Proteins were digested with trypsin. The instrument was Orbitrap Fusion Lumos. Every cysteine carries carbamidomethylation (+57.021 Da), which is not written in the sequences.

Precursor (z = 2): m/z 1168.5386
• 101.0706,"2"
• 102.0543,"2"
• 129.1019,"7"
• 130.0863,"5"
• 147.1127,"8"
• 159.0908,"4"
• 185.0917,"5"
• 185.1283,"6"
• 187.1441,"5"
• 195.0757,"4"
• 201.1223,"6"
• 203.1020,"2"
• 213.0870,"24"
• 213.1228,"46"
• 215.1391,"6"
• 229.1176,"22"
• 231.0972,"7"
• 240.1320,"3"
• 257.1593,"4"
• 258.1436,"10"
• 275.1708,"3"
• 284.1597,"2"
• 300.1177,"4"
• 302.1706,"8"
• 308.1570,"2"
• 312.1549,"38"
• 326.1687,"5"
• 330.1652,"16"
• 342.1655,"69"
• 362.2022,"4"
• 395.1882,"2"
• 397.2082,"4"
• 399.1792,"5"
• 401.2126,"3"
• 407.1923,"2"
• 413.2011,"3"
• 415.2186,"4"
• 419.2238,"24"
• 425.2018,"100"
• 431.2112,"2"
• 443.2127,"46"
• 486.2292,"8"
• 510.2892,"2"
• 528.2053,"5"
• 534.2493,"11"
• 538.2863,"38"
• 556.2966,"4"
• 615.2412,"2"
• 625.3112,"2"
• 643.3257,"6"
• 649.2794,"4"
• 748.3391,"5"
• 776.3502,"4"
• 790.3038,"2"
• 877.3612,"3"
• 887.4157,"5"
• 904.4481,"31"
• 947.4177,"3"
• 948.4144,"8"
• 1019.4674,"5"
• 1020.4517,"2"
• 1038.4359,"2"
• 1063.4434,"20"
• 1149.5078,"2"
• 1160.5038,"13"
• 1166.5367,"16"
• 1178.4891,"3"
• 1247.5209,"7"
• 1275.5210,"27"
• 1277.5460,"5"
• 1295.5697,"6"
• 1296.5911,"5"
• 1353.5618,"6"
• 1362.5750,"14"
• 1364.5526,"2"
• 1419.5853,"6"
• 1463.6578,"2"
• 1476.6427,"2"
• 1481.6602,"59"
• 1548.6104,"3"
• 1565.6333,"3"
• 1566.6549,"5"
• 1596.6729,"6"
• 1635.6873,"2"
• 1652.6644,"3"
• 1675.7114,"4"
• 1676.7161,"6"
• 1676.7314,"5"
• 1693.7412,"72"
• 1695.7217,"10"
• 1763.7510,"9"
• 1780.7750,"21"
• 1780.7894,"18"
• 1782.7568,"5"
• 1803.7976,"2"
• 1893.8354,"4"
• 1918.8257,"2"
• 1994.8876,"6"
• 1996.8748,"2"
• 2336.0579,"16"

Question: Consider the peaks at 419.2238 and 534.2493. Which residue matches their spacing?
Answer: The residue mass of aspartate (D) is 115.0269, which matches the gap of 115.0255.

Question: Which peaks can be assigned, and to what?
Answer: 147.1127 (y1); 275.1708 (y2); 362.2022 (y3); 419.2238 (y4); 534.2493 (y5); 649.2794 (y6); 748.3391 (y7); 904.4481 (y8); 1019.4674 (y9); 1166.5367 (y10); 1295.5697 (y11); 1481.6602 (y12); 1596.6729 (y13); 1693.7412 (y14); 1780.7750 (y15); 1893.8354 (y16); 947.4177 (y16^2); 1994.8876 (y17); 213.1228 (b2); 342.1655 (b3); 443.2127 (b4); 556.2966 (b5); 643.3257 (b6); 129.1019 (y1-H2O); 130.0863 (y1-NH3); 257.1593 (y2-H2O); 258.1436 (y2-NH3); 401.2126 (y4-H2O); 887.4157 (y8-NH3); 1149.5078 (y10-NH3); 1463.6578 (y12-H2O); 1675.7114 (y14-H2O); 1676.7161 (y14-NH3); 1763.7510 (y15-NH3); 425.2018 (b4-H2O); 538.2863 (b5-H2O); 625.3112 (b6-H2O); 185.1283 (a2); 415.2186 (a4); 2336.0579 (prec); 185.0917 (internal-SP); 187.1441 (internal-TL-CO); 201.1223 (internal-LS); 203.1020 (internal-ET-CO); 213.0870 (internal-PD); 215.1391 (internal-TL); 229.1176 (internal-VE); 231.0972 (internal-ET); 284.1597 (internal-TLS-H2O); 300.1177 (internal-SPD); 302.1706 (internal-TLS); 312.1549 (internal-VET-H2O); 330.1652 (internal-VET); 413.2011 (internal-LSPD); 431.2112 (internal-ETLS); 486.2292 (internal-DRVD); 528.2053 (internal-PDWE); 790.3038 (internal-PDWEFD); 101.0706 (imm Q); 102.0543 (imm E); 159.0908 (imm W)

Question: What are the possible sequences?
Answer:
1) [+42.0106]-AVETLSPDWEFDRVDDGSQK: 99%

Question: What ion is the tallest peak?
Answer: The ion b4-H2O accounts for m/z 425.2018: the first 4 residues (AVET), charge 1+ after loss of water.

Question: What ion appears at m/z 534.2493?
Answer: The ion observed at m/z 534.2493 is y5. It represents the last 5 residues (DGSQK), charge 1+.

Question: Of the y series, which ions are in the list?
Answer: y1, y2, y3, y4, y5, y6, y7, y8, y9, y10, y11, y12, y13, y14, y15, y16 and y17.